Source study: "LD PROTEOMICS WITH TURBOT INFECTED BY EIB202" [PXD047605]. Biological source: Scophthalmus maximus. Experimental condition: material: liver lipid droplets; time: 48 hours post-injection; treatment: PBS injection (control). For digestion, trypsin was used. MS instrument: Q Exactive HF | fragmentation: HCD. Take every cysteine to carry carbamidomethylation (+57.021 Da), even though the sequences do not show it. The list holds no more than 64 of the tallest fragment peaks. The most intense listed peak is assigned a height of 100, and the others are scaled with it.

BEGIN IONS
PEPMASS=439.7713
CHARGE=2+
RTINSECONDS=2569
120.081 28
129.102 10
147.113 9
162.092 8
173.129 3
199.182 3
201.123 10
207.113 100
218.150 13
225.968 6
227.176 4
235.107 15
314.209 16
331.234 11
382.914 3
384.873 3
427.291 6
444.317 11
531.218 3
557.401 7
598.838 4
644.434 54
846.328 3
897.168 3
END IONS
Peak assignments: immonium F 120.081, y1-H2O 129.102, y1 147.113, internal-II-CO 199.182, y2-NH3 201.123, a2 207.113, y2 218.150, internal-II 227.176, b2 235.107, y3-NH3 314.209, y3 331.234, y4-NH3 427.291, y4 444.317, y5 557.401, y6 644.434
Assignment: SFSIIIAK
Confidence in the match: 0.99
PTMs: none
Molecular formula: C42H71N9O11
Mass error: +0.8 ppm
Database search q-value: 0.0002
Order taken from the database: S1-F2